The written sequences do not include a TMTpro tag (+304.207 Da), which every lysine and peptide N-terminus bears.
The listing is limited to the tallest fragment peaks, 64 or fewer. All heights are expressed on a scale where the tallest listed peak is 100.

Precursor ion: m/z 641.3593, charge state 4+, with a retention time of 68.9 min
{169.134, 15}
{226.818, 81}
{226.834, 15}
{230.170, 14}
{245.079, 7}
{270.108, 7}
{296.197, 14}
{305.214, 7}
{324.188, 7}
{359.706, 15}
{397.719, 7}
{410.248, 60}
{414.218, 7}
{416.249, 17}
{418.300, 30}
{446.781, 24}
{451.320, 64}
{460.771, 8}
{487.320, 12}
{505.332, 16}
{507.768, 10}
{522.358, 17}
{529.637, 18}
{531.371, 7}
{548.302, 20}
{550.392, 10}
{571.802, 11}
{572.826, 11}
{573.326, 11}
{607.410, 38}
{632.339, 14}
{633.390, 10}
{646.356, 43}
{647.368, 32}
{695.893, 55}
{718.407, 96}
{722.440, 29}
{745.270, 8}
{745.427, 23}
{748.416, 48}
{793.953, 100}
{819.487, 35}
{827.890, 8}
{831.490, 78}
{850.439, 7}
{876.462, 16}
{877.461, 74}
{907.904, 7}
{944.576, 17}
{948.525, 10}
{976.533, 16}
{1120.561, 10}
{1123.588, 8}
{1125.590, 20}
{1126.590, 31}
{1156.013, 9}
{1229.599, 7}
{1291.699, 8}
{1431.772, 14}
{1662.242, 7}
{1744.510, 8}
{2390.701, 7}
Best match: LSQDEVPVVFHDGDLKR 0.99
Mods: only the fixed ones | Formula: C102[13C]14H186N26[15N]4O34 | Calculated mass: 2561.4099 Da | Mass error: -0.7 ppm | Matched intensity: 36% | Bond coverage: 11 of 16 | Precursor neutral mass: 2561.408 Da
Ions assigned: 296.197 = int VPV, 305.214 = tag ion, 418.300 = b1+, 446.781 = y5++, 487.320 = b2-H2O+, 505.332 = b2+, 529.637 = y11+++, 572.826 = y7++, 573.326 = y7++ iso1, 633.390 = b3+, 646.356 = y8++, 695.893 = y9++, 745.427 = y10++, 748.416 = b4+, 793.953 = y11++, 877.461 = b5+, 976.533 = b6+, 1291.699 = y8+

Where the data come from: In terms of species, the sample is from Bdellovibrio bacteriovorus HD100. Experimental condition: strain: HD100 and K-12 MG1655; material: cell pellet; genotype: wild type; medium: Ca/HEPES buffer. The proteins were cleaved with trypsin. Run on Orbitrap Fusion Lumos.